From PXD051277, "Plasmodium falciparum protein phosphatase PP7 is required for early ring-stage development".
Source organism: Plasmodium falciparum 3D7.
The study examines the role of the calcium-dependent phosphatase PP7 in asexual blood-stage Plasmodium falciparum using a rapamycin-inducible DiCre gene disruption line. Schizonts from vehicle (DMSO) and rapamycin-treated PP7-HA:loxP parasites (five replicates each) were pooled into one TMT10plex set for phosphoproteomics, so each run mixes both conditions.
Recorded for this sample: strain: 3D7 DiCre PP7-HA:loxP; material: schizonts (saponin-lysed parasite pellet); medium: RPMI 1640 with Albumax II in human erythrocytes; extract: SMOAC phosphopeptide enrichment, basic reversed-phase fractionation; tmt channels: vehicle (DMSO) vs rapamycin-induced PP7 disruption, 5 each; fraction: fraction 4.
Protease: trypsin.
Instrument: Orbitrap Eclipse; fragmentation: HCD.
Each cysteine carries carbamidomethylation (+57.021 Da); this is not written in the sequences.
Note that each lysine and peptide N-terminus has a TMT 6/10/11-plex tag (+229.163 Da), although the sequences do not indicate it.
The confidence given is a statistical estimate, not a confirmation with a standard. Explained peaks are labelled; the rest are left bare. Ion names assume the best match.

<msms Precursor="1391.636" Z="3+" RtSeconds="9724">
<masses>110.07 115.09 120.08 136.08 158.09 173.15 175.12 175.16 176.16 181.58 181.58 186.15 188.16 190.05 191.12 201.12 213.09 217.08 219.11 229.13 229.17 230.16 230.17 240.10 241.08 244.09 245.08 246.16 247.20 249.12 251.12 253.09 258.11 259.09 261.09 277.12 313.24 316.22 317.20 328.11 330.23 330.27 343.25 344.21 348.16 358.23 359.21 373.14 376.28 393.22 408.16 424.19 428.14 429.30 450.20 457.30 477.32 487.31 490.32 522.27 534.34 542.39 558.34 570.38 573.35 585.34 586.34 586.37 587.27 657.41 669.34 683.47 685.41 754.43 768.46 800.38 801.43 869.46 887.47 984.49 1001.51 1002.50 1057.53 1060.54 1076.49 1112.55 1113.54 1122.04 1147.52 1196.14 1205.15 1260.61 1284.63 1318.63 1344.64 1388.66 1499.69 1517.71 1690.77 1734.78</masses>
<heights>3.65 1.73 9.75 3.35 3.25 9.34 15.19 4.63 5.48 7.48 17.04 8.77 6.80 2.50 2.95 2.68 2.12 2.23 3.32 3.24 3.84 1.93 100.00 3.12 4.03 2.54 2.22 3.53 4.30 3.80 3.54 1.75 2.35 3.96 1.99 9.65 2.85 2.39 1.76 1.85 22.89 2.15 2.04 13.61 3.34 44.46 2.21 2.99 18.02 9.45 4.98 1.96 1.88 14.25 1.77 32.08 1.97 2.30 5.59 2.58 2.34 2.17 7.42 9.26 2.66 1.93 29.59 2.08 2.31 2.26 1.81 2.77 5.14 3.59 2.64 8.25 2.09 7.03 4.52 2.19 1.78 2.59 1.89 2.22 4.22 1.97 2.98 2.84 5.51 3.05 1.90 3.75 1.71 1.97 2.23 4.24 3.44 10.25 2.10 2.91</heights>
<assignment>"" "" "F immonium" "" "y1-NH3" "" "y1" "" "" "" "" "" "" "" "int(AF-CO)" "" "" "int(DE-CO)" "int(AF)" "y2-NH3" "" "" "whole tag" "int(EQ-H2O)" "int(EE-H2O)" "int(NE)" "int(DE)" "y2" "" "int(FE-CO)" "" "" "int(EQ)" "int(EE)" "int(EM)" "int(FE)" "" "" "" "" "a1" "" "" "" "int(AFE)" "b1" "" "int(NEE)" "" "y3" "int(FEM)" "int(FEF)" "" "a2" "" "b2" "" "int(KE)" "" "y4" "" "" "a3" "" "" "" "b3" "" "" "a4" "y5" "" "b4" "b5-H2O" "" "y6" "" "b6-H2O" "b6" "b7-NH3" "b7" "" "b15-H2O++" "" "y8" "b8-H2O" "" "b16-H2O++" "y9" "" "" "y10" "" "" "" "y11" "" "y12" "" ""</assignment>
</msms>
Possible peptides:
  QVEVSDNEEAADKEEEVT(ph)DEQLAFEMFEFAR - highly likely
  QVEVS(ph)DNEEAADKEEEVTDEQLAFEMFEFAR - less likely
Localization is not certain.
Modified residues: phosphorylation on T18 | Calculated monoisotopic mass: 4171.8863 Da | Explained intensity: 67% | Bonds covered: 17 of 30 | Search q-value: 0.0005 | Protein: Tetratricopeptide repeat protein, putative (PF3D7_1205600, Q8I5Y9) | Location: 107-137 | Organism: Plasmodium falciparum | Observed mass: 4171.886 Da